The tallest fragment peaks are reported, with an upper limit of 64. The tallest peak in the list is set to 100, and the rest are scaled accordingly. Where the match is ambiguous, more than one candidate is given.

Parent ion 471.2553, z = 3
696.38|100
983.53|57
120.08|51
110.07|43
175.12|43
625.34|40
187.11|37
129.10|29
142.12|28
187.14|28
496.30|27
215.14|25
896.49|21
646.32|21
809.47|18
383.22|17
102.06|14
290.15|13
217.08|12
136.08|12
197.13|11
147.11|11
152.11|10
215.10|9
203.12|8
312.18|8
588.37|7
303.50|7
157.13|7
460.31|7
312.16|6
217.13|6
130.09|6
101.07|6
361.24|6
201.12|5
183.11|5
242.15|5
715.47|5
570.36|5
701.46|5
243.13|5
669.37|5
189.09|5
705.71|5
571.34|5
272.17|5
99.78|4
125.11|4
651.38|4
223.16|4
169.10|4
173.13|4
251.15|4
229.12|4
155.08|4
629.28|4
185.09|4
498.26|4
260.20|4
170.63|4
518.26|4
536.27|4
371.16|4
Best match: LTDVSSLAELAHR
Assignment confidence: 99%
Could also be: n/a
Chemical formula: C60H102N18O21; Calculated monoisotopic mass: 1410.7467 Da; Precursor error: -1.9 ppm; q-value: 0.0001; Observed mass: 1410.744 Da; Residues whose order the peaks leave open: L1-T2, D3-V4
What each peak is: 175.12 = y1; 312.18 = y2; 383.22 = y3; 496.30 = y4; 625.34 = y5; 696.38 = y6; 809.47 = y7; 896.49 = y8; 983.53 = y9; 215.14 = b2; 197.13 = b2-H2O; 312.16 = b3-H2O; 498.26 = b5-H2O; 187.14 = a2; 169.10 = internal VS-H2O; 173.13 = internal SL-CO; 183.11 = internal SL-H2O; 187.11 = internal VS; 189.09 = internal TD-CO; 201.12 = internal SL; 215.10 = internal DV; 217.08 = internal TD; 243.13 = internal EL; 102.06 = E immonium; 110.07 = H immonium

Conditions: Sampled organism(s): Schistosoma mansoni. Recorded for this sample: material: esophageal fragment; time: adult, 45 days after mouse infection. The digesting enzyme was trypsin.